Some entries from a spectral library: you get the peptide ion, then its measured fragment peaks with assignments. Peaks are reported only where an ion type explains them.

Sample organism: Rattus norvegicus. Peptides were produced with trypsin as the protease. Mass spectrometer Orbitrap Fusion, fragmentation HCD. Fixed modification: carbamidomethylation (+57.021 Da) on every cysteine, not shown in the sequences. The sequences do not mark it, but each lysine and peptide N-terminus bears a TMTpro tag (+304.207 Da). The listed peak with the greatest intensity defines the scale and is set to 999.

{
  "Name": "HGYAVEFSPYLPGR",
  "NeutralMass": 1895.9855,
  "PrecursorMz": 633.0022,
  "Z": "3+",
  "peaks": {"120.081": [335, "F immonium"], "136.076": [999, "Y immonium"], "143.118": [115, "internal-AV-CO"], "155.081": [79, "internal-PG"], "158.092": [81, "y1-NH3"], "171.113": [57, "internal-AV"], "175.119": [307, "y1"], "185.092": [69, "internal-SP"], "193.097": [87, "internal-GY-CO"], "221.092": [49, "internal-GY"], "221.640": [238, "b1^2"], "229.118": [75, "internal-VE"], "233.129": [296, "internal-PY-CO"], "235.108": [71, "internal-YA"], "250.151": [335, "b2^2"], "261.123": [240, "internal-PY"], "305.214": [212, "intact tag"], "312.166": [378, "y3-NH3"], "329.193": [526, "y3"], "331.682": [648, "b3^2"], "348.155": [81, "internal-SPY"], "367.201": [785, "b4^2"], "414.278": [131, "a1"], "416.735": [60, "b5^2"], "442.275": [493, "b1"], "499.295": [777, "b2"], "605.340": [233, "y5"], "662.358": [339, "b3"], "702.393": [771, "y6"], "705.399": [49, "a4"], "733.395": [358, "b4"], "789.424": [222, "y7"], "832.462": [50, "b5"], "936.494": [215, "y8"], "961.504": [55, "b6"], "1065.533": [100, "y9"]}
}
Estimated probability: 0.99

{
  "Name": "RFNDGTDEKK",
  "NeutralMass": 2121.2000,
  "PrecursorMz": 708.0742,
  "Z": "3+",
  "peaks": {"305.214": [124, "intact tag"], "419.230": [122, "b4^2"], "451.320": [163, "y1"], "461.315": [107, "b1"], "506.836": [60, "y3^2"], "555.779": [33, "b7^2"], "643.384": [61, "y6^2"], "702.400": [52, "p-NH3^3"], "722.428": [30, "b3"], "820.427": [112, "b4-NH3"], "836.452": [98, "b9^2"], "837.453": [999, "b4"], "1012.665": [33, "y3"], "1093.525": [36, "b7-NH3"], "1110.549": [295, "b7"], "1239.593": [42, "b8"]}
}
Estimated probability: 0.99

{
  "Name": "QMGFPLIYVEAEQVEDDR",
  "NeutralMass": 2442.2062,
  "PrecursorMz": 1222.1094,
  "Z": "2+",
  "peaks": {"120.081": [58, "F immonium"], "136.076": [46, "Y immonium"], "158.092": [104, "y1-NH3"], "175.119": [591, "y1"], "183.149": [110, "internal-PL-CO"], "211.144": [124, "internal-PL"], "229.118": [49, "internal-VE"], "273.119": [80, "y2-NH3"], "290.146": [757, "y2"], "305.214": [202, "intact tag"], "324.228": [76, "internal-PLI"], "329.146": [59, "internal-AEQ"], "405.173": [117, "y3"], "405.277": [296, "a1"], "433.273": [999, "b1"], "487.291": [56, "internal-PLIY"], "534.215": [43, "y4"], "536.319": [96, "a2"], "564.314": [268, "b2"], "586.360": [42, "internal-PLIYV"], "621.335": [600, "b3"], "633.284": [48, "y5"], "740.409": [632, "a4"], "743.332": [62, "y6-H2O"], "744.310": [57, "y6-NH3"], "761.342": [109, "y6"], "768.403": [625, "b4"], "950.542": [63, "a6"], "961.422": [216, "y8"], "978.541": [183, "b6"], "1090.464": [72, "y9"], "1091.623": [106, "b7"], "1189.532": [79, "y10"], "1352.597": [106, "y11"], "1353.600": [130, "y11 iso1"], "1465.678": [41, "y12"], "1466.686": [64, "y12 iso1"], "1675.817": [150, "y14"]}
}
Estimated probability: 0.99

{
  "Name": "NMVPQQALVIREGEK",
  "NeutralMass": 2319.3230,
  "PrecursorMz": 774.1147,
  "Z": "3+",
  "peaks": {"226.118": [162, "internal-PQ"], "305.214": [204, "intact tag"], "354.177": [233, "internal-PQQ"], "391.262": [76, "a1"], "419.257": [681, "b1"], "425.214": [126, "internal-PQQA"], "451.320": [284, "y1"], "522.303": [242, "a2"], "550.298": [999, "b2"], "621.371": [272, "a3"], "637.385": [74, "y3"], "649.366": [997, "b3"], "748.417": [70, "y4-H2O"], "766.427": [78, "y4"], "836.489": [291, "y12^2"], "874.475": [62, "b5"], "905.501": [103, "y5-NH3"], "922.531": [46, "y5"], "1018.582": [49, "y6-NH3"], "1035.610": [68, "y6"], "1318.802": [79, "y9"], "1654.946": [73, "y12-NH3"], "1671.970": [815, "y12"]}
}
Estimated probability: 0.99